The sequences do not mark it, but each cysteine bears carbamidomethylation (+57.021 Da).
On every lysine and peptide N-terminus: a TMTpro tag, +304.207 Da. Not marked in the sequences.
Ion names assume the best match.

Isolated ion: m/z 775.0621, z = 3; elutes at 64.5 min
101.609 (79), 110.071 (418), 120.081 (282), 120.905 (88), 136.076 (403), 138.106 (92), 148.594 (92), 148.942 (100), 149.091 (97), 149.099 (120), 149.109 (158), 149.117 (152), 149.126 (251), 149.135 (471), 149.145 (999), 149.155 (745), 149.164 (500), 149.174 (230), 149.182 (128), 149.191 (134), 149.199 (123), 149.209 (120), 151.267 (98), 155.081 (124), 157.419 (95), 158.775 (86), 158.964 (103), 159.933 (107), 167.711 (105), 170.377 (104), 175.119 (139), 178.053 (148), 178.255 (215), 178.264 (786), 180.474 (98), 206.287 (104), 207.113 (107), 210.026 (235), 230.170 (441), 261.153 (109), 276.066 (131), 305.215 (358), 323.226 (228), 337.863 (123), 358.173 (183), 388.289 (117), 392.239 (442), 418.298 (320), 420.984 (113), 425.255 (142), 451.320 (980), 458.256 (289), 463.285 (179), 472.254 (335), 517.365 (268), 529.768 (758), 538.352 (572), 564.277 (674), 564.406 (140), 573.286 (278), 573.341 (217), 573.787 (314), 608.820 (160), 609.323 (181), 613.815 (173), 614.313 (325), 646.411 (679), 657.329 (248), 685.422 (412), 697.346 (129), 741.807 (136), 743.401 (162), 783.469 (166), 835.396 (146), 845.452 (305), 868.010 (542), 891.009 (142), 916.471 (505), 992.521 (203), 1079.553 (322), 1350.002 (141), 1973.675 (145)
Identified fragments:
110.071  imm H
120.081  imm F
305.215  intact tag
392.239  b4++
418.298  b1
451.320  y1
472.254  b5++
517.365  b2
529.768  b6++
538.352  y2
564.277  b7-H2O++
573.286  b7++
573.787  b7++ iso1
613.815  b8-H2O++
646.411  b3
657.329  b9-H2O++
685.422  y3
783.469  b4
845.452  y4
992.521  y5
1079.553  y6
Candidate: LVEHCDSVSFCFSK (very strong, 99%)
Modified residues: only the fixed ones; Molecular formula: C90[13C]14H161N21[15N]4O30S2; Protein: L-threonine aldolase (Tha1, Q6XPS7); Observed mass: 2322.164 Da

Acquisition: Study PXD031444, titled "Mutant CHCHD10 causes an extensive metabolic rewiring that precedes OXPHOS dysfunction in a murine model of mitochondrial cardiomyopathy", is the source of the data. Taxon: Mus musculus. Conditions of this sample: material: heart. Digestion was done with trypsin. Recorded with HCD fragmentation (instrument: Orbitrap Fusion Lumos).